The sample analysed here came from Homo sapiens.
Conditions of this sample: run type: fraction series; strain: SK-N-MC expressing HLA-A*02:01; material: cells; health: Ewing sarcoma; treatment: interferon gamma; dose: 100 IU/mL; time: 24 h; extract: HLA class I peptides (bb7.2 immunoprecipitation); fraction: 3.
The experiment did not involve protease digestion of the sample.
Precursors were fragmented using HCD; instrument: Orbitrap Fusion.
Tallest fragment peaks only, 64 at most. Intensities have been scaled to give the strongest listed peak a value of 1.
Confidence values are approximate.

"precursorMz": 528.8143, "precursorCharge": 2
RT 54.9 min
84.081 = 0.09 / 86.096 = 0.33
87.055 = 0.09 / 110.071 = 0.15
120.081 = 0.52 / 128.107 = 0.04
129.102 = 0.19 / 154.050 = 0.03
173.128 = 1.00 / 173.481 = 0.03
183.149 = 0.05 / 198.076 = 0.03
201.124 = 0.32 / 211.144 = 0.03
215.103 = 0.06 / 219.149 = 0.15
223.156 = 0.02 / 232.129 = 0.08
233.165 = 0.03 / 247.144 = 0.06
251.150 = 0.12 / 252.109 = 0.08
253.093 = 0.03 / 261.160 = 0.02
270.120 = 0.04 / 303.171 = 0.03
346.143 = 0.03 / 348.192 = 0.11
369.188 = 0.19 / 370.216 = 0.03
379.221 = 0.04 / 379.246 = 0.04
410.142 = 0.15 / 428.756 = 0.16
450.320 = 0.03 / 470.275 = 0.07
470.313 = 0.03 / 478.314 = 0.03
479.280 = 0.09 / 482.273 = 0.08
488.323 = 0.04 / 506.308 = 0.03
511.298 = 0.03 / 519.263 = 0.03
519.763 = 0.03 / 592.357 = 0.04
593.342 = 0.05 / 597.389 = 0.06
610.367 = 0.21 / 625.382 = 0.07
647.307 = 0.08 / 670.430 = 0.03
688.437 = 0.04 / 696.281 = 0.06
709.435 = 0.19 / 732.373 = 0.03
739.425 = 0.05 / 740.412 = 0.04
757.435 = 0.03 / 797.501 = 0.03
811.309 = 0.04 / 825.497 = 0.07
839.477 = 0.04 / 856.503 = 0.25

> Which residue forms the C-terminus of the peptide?
Valine, i.e. V.

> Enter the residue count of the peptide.
Peptide length = 9 residues.

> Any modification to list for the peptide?
No reportable modification.

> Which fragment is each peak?
y2 +NV	232.129
y3 +H	369.188
y4 +L	482.273
y5 +K	610.367
y6 +V	709.435
y7 +F	856.503
y7 2+	428.756
b2 +SL	201.124
b3 +F	348.192
b6 +VKL	688.437
b7 +H	825.497
b8 2+ +N	470.275
y2-NH3	215.103
y5-NH3	593.342
y7-NH3	839.477
b6-H2O	670.430
a2	173.128
a7	797.501
int(FV-CO)	219.149
int(LH-CO)	223.156
int(LF-CO)	233.165
int(FV)	247.144
int(LH)	251.150
int(HN)	252.109
int(LF)	261.160
int(KLH)	379.246
int(VKLH)	478.314
int(LFVK)	488.323
imm K-NH3	84.081
imm L/I	86.096
imm N	87.055
imm H	110.071
imm F	120.081

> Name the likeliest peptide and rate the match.
SLFVKLHNV
Posterior probability: 0.99
Next best: -

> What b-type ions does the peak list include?
b2, b3, b6, b7 and b8.

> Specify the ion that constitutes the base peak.
m/z 173.128, ion a2, the first 2 residues (SL), charge 1+, minus CO.